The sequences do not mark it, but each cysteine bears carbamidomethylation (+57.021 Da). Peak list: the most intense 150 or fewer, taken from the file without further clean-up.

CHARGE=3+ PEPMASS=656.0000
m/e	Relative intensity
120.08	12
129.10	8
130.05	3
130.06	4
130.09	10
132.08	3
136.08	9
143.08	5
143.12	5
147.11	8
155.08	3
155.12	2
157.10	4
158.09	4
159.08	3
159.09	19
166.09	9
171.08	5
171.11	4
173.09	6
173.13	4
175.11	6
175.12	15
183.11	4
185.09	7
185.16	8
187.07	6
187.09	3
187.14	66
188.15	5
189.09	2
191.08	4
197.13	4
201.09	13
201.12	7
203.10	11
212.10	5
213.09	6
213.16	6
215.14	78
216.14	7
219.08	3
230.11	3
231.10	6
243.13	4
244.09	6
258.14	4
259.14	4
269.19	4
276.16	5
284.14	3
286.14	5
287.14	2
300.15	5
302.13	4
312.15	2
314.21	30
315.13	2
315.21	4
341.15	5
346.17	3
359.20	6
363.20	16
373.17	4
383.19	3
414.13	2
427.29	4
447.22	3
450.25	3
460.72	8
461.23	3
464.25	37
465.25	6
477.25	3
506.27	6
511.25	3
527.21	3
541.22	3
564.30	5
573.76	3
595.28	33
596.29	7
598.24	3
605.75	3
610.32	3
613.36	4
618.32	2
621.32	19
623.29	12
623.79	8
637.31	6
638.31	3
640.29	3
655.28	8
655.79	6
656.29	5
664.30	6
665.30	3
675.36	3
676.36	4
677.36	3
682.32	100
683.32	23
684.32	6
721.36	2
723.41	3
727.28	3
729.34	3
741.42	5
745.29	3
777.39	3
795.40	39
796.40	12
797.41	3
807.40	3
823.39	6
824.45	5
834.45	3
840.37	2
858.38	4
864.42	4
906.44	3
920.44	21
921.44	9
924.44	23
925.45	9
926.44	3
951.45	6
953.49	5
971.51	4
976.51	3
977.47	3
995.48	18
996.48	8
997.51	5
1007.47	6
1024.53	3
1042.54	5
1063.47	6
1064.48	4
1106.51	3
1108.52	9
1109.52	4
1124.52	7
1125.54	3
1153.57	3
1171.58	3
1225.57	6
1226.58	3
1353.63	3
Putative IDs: {"TLVLGEGATEAEISMTSTR": "99%"}
Mods: none | Calculated mass: 1964.9725 Da | Precursor error: +2.9 ppm | Bonds covered: 15 of 18 | Protein match: Protein AMBP (AMBP, P02760) | Residues: 67-85 | Precursor neutral mass: 1964.978 Da
Fragment matches:
internal LG-28: 143.12
internal AT-18: 155.08
y1-17: 158.09
internal GE-28: 159.08
internal TS-18: 171.08
internal LG: 171.11
internal AT: 173.09
internal IS-28: 173.13
y1: 175.12
internal IS-18: 183.11
internal LV-28: 185.16
internal GE: 187.07
a2: 187.14
a2 isotope: 188.15
internal TS: 189.09
internal SM-28: 191.08
b2-18: 197.13
internal EA: 201.09
internal IS: 201.12
internal TE-28: 203.10
internal GAT-18: 212.10
internal TE-18: 213.09
internal LV: 213.16
b2: 215.14
b2 isotope: 216.14
internal SM: 219.08
internal GAT: 230.11
internal TE: 231.10
internal EI: 243.13
internal GEG: 244.09
y2-17: 259.14
y2: 276.16
internal LGE: 300.15
internal ATE: 302.13
b3: 314.21
b3 isotope: 315.21
y3-17: 346.17
y3: 363.20
internal ATEA: 373.17
b4: 427.29
y4-17: 447.22
y4: 464.25
y4 isotope: 465.25
y5: 595.28
y5 isotope: 596.29
b6: 613.36
y12-17^2+: 640.29
y6-18: 664.30
y6: 682.32
y6 isotope: 683.32
y6 2nd isotope: 684.32
b8-18: 723.41
b8: 741.42
y7-18: 777.39
y7: 795.40
y7 isotope: 796.40
y7 2nd isotope: 797.41
b9-18: 824.45
y8-18: 906.44
y8: 924.44
y8 isotope: 925.45
y8 2nd isotope: 926.44
b10-18: 953.49
b10: 971.51
y9-18: 977.47
y9: 995.48
y9 isotope: 996.48
b11-18: 1024.53
b11: 1042.54
y10-18: 1106.51
y10: 1124.52
b12-18: 1153.57
b12: 1171.58
y11: 1225.57
y11 isotope: 1226.58
y13: 1353.63

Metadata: Biological source: Homo sapiens. Conditions of this sample: material: urine; clinical group: healthy; extract: protein fraction (ultrafiltration retentate, digested); fraction: fraction 3-5; method: LC-MS/MS, Q Exactive. The fragmentation method was HCD.